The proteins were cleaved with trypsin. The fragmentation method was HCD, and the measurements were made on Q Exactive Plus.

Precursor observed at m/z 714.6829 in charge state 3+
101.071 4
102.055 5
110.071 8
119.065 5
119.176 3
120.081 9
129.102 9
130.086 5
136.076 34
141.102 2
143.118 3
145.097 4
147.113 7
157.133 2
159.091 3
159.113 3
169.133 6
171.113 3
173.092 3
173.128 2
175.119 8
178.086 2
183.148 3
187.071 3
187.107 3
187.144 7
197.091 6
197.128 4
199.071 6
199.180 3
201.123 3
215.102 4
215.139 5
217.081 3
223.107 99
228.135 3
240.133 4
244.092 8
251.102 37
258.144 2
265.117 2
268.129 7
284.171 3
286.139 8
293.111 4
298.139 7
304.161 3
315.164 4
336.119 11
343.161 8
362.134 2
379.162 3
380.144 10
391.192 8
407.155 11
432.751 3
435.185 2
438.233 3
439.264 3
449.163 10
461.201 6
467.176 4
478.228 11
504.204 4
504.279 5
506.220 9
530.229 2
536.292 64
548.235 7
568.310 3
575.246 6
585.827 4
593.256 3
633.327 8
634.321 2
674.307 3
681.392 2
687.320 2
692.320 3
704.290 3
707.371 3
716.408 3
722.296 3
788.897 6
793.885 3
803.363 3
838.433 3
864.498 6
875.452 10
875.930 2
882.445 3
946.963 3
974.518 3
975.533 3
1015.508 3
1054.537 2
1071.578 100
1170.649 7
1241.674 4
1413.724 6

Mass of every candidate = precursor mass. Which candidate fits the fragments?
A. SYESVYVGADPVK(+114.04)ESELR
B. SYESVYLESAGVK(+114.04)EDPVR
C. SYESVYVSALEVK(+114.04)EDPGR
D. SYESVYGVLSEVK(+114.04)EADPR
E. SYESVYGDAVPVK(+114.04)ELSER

Option E.

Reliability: 99%
Interpreted peaks: imm. E at 102.055, imm. Y at 136.076, int. AV-CO at 143.118, int. SV-CO at 159.113, int. VP-CO at 169.133, int. AV at 171.113, int. LS-CO at 173.128, y1 at 175.119, int. DA at 187.071, int. SV at 187.107, int. VP at 197.128, int. ES-H2O at 199.071, int. LS at 201.123, int. ES at 217.081, a2 at 223.107, int. GDA at 244.092, b2 at 251.102, int. YE-CO at 265.117, int. DAV at 286.139, int. YE at 293.111, y2 at 304.161, int. YGD at 336.119, int. GDAV at 343.161, b3-H2O at 362.134, b3 at 380.144, y3 at 391.192, int. YGDA at 407.155, int. VYGD at 435.185, y6²⁺ at 438.233, int. PVK(+114.04) at 439.264, b4-H2O at 449.163, b4 at 467.176, y4 at 504.279, y8²⁺ at 536.292, b5-H2O at 548.235, int. PVK(+114.04)E at 568.310, y9²⁺ at 585.827, y5 at 633.327, int. PVK(+114.04)EL at 681.392, y12²⁺ at 707.371, y13²⁺ at 788.897, y14²⁺ at 838.433, y6 at 875.452, y7 at 974.518, y8-NH3 at 1054.537, y8 at 1071.578, y9 at 1170.649, y10 at 1241.674, y12 at 1413.724